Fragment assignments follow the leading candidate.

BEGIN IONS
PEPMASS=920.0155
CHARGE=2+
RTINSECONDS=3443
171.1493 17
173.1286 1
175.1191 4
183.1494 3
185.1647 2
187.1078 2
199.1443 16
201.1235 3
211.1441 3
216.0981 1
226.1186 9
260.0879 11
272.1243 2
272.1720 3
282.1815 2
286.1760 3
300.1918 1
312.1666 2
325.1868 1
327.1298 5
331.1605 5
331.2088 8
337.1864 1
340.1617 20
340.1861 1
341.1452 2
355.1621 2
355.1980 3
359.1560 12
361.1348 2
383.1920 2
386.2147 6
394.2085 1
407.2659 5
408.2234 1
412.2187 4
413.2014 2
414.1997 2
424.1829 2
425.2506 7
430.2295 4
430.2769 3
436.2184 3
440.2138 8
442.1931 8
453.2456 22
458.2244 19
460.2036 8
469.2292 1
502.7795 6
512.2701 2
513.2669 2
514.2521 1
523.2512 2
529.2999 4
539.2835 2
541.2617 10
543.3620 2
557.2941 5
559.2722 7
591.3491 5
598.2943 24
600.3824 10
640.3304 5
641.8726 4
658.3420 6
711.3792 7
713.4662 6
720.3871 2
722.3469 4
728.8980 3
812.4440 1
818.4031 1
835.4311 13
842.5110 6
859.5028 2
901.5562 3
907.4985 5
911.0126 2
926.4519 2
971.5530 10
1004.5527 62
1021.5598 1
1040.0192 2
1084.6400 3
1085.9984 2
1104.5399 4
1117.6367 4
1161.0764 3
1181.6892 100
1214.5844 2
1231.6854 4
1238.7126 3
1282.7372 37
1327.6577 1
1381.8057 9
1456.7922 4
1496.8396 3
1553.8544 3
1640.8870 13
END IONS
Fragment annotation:
- 175.1191: y(1)+ +R
- 331.2088: y(3)+ +GV
- 430.2769: y(4)+ +V
- 543.3620: y(5)+ +L
- 600.3824: y(6)+ +G
- 713.4662: y(7)+ +I
- 842.5110: y(8)+ +E
- 971.5530: y(9)+ +E
- 1084.6400: y(10)+ +I
- 1181.6892: y(11)+ +P
- 591.3491: y(11)++
- 1282.7372: y(12)+ +T
- 641.8726: y(12)++
- 1381.8057: y(13)+ +V
- 1496.8396: y(14)+ +D
- 1553.8544: y(15)+ +G
- 1640.8870: y(16)+ +S
- 199.1443: b(2)+ +VV
- 286.1760: b(3)+ +S
- 458.2244: b(5)+ +GD
- 557.2941: b(6)+ +V
- 658.3420: b(7)+ +T
- 325.1868: b(4)-H2O+
- 440.2138: b(5)-H2O+
- 539.2835: b(6)-H2O+
- 640.3304: b(7)-H2O+
- 171.1493: a(2)+
- 430.2295: a(5)+
- 529.2999: a(6)+
- 911.0126: precursor-H2O++
- 173.1286: internal-VT-CO
- 183.1494: internal-PI-CO
- 187.1078: internal-VS
- 201.1235: internal-VT
- 211.1441: internal-PI
- 260.0879: internal-SGD
- 272.1243: internal-GDV
- 340.1861: internal-PIE
- 359.1560: internal-VSGD
- 413.2014: internal-DVTP
- 469.2292: internal-PIEE
Putative IDs:
  VVSGDVTPIEEIGLVGVR, probability 99%
PTMs: none
Calculated mass: 1838.0149 Da
Precursor error: +0.8 ppm
Backbone bonds with an ion: 15 of 17
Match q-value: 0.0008
Source protein: Allophycocyanin alpha chain (apcA, Q01951)
Location: 96-113
Taxon: Synechocystis sp.
Specificity: one end was not made by the enzyme
Stretches of unproven order: G16-V17

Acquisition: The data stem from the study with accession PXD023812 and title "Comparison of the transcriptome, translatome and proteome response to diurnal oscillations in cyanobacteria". organism=Synechocystis sp. PCC 6803 substr. GT-I. Conditions of this sample: strain: PCC 6803 substrain GT-I; material: cells; medium: BG-11; setting: turbidostat photobioreactor, artificial day-night light regime, 7% CO2. Proteins were cut into peptides with trypsin. Run on Q Exactive HF, fragmented with HCD.